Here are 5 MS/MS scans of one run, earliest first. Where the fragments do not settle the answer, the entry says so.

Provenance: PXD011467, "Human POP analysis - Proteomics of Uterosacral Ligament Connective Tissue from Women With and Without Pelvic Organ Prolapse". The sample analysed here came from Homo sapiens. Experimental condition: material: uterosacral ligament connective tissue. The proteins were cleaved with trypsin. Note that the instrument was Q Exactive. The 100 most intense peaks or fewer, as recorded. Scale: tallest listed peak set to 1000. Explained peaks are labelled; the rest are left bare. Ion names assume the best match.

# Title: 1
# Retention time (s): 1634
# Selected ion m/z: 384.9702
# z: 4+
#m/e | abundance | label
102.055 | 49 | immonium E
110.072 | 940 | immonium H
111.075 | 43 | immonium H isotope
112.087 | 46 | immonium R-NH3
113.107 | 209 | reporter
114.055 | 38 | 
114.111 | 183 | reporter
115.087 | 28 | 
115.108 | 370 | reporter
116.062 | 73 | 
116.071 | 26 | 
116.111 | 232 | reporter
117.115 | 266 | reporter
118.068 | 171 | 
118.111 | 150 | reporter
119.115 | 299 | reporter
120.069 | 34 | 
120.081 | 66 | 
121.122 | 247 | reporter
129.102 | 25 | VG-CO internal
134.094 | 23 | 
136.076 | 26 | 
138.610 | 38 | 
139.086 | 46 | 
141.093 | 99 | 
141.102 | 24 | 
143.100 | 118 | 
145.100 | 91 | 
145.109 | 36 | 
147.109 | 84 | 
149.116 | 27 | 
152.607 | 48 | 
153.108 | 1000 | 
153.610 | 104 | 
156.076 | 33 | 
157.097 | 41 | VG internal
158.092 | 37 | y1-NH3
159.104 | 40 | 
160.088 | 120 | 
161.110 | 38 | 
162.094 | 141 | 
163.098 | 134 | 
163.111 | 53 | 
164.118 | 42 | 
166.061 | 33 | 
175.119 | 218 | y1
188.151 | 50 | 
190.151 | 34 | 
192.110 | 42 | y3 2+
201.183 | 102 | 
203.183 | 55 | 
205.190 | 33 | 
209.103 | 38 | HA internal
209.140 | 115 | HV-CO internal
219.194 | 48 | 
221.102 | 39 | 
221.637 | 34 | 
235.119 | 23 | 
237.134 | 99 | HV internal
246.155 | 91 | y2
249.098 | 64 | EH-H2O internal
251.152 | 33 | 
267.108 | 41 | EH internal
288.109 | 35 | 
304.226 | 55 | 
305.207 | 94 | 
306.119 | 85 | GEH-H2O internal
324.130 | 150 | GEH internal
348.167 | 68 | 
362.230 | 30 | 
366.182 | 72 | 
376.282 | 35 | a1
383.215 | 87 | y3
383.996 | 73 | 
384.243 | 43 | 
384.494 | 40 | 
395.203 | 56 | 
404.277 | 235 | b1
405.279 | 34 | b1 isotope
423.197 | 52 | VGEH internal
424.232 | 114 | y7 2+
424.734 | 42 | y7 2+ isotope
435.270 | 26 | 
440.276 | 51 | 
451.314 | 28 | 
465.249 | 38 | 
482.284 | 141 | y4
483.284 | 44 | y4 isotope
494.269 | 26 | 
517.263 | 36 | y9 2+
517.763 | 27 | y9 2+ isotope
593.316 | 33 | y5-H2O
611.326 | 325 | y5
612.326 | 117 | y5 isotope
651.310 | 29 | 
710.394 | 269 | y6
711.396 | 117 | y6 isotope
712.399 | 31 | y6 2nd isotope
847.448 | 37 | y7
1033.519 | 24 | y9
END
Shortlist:
  (+304.21)-VVGEHVEVHAR with an M+1 precursor (confident, 99%)
Species: Homo sapiens
Measured neutral mass: 1535.852 Da (M+1 peak)

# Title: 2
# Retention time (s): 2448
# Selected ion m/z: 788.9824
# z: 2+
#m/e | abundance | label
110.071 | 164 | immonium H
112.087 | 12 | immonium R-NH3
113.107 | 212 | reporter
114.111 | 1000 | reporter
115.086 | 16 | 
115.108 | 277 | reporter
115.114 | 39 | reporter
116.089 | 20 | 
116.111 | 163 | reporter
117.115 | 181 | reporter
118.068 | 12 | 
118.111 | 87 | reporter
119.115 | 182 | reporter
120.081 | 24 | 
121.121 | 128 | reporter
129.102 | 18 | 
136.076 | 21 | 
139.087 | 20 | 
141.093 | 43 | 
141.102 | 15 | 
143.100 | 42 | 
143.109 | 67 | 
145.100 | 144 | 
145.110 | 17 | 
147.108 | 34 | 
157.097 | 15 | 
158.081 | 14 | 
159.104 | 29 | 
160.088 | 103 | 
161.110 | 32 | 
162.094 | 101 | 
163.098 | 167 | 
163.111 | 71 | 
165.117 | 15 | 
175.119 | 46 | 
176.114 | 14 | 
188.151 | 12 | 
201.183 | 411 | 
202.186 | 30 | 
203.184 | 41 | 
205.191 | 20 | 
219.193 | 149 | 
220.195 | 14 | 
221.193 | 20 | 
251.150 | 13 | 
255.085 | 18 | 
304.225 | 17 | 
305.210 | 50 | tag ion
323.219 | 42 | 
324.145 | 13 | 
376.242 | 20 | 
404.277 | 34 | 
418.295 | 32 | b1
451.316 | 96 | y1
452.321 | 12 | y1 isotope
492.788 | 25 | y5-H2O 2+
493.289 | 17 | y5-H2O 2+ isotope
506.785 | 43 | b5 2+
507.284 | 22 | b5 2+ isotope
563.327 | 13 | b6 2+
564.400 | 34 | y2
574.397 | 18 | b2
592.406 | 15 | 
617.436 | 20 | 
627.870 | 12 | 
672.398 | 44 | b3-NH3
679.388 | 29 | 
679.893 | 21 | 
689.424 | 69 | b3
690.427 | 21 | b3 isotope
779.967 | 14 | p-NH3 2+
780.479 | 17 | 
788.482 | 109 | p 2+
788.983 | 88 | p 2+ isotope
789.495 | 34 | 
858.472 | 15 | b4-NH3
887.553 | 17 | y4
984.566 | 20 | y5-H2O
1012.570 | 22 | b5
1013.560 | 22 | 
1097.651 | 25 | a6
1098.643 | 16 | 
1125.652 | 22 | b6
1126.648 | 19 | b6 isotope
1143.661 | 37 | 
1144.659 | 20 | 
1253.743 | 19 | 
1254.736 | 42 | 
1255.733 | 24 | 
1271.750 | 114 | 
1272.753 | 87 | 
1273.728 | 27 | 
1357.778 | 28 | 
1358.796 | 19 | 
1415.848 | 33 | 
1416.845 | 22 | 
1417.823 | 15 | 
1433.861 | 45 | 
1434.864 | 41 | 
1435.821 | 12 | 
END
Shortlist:
  (+304.21)-IRDWHLK(+304.21) with an M+1 precursor (confident, 98%)
Species: Homo sapiens
Measured neutral mass: 1575.950 Da (M+1 peak)

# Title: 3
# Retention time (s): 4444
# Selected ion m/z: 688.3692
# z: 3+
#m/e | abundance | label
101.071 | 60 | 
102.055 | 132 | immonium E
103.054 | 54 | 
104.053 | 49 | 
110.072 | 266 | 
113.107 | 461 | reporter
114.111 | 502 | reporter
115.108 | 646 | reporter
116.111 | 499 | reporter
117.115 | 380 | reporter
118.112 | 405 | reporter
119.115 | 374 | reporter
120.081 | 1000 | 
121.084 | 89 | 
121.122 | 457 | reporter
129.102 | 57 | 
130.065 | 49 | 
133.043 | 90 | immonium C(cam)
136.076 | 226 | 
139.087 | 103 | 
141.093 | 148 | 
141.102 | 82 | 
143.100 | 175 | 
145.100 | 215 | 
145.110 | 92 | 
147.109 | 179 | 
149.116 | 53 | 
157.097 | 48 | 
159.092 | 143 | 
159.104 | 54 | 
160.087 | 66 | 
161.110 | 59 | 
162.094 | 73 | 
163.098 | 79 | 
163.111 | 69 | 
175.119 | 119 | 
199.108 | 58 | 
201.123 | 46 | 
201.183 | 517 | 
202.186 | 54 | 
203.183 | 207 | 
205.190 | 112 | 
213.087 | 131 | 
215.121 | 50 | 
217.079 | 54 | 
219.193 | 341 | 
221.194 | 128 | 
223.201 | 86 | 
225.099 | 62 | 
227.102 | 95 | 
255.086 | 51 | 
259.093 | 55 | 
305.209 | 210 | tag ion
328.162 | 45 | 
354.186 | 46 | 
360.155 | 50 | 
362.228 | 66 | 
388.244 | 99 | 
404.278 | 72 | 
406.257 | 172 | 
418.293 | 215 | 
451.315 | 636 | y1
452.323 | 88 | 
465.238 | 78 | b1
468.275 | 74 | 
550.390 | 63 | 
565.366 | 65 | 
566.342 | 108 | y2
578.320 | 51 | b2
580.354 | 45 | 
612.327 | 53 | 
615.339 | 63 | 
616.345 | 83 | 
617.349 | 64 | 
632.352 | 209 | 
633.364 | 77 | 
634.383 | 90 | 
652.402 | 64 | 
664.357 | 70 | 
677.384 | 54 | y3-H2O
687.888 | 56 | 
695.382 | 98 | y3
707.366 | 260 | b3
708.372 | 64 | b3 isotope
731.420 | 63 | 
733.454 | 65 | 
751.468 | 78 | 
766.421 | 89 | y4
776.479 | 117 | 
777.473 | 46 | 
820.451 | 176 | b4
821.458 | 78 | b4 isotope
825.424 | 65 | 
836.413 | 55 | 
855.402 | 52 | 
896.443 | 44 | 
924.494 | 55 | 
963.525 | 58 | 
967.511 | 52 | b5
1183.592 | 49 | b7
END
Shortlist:
  (+304.21)-C(+57.02)LELFSELAEDK(+304.21) with an M+1 precursor (confident, 99%)
Species: Homo sapiens
Measured neutral mass: 2062.086 Da (M+1 peak)

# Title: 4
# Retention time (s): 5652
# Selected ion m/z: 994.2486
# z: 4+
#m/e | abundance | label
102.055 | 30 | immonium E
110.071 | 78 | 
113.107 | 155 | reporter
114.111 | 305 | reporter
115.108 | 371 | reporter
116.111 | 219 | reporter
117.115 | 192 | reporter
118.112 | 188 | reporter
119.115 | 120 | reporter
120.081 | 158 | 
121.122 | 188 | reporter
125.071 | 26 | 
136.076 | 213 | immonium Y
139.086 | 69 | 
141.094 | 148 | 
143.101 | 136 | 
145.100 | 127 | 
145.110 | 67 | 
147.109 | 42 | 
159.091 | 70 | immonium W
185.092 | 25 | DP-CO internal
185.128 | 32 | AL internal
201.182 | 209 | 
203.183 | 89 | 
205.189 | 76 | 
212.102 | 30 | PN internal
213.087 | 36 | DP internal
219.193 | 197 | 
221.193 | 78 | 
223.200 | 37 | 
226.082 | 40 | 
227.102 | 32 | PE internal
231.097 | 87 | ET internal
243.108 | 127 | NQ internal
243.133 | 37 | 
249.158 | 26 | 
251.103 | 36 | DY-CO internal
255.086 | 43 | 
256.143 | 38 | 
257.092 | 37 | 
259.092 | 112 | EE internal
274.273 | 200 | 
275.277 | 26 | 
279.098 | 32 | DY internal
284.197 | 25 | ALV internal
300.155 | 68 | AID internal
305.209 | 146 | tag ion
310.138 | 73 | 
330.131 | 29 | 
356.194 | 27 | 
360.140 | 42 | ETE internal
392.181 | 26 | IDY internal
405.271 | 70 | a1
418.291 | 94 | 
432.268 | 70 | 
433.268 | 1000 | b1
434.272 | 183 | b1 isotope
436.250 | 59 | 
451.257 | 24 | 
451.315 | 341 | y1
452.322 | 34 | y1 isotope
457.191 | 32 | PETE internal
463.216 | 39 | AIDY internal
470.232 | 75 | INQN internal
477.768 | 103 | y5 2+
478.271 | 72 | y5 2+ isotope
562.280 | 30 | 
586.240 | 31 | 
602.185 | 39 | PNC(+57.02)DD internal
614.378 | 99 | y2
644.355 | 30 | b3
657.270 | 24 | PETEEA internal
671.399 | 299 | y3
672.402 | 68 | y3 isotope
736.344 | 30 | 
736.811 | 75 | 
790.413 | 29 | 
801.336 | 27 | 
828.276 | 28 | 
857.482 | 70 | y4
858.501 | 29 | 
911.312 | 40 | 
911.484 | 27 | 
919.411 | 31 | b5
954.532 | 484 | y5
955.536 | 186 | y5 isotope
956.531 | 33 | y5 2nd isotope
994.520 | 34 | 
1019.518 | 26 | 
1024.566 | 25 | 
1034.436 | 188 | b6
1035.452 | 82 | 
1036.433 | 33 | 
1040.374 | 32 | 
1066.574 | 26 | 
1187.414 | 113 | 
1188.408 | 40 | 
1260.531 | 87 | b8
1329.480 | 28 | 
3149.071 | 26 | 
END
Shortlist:
  (+304.21)-QPNC(+57.02)DDPETEEAALVAIDYINQNLPWGYK(+304.21) with an M+2 precursor (leaning, 80%)
  something unlisted (doubtful, 20%)
Measured neutral mass: 3972.965 Da (M+2 peak)

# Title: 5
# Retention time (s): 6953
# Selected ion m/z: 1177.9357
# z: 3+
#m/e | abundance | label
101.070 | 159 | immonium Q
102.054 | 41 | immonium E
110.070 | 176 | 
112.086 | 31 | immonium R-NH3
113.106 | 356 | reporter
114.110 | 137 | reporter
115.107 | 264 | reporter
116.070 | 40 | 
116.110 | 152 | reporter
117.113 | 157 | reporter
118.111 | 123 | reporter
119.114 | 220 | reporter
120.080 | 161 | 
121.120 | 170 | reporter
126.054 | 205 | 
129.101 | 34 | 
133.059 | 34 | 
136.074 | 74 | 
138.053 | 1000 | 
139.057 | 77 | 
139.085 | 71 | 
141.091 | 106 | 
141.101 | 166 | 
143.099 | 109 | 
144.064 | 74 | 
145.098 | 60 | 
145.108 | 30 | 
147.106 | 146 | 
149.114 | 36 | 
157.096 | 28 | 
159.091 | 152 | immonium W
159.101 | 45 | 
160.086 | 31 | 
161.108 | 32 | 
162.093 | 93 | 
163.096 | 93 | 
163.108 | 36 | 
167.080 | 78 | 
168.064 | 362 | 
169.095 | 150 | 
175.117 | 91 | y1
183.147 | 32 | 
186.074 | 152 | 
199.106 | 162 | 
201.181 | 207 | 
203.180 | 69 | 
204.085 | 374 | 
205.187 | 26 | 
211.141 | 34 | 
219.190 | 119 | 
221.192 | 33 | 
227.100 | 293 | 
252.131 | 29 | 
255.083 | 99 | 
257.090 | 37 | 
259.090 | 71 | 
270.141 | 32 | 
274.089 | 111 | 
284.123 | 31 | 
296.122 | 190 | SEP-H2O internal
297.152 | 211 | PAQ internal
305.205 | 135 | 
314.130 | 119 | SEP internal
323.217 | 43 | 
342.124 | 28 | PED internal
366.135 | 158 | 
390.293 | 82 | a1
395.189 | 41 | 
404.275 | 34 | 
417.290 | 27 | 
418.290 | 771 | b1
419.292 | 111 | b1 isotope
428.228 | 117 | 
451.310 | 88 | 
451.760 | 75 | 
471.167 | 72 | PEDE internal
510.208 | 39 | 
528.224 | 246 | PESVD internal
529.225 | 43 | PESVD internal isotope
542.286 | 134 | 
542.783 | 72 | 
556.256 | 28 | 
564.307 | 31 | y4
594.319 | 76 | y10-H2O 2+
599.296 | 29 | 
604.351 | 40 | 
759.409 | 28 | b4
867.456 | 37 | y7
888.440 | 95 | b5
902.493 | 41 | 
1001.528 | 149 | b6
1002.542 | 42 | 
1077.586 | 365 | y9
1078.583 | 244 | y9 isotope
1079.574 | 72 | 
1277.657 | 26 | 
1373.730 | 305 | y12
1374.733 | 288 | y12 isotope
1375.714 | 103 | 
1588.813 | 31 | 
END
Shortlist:
  (+304.21)-IPEDEIWQSEPESVDVPAQPITTTFLER with an M+1 precursor (fairly confident, 85%)
  something unlisted (doubtful, 15%)
Species: Homo sapiens
Measured neutral mass: 3530.785 Da (M+1 peak)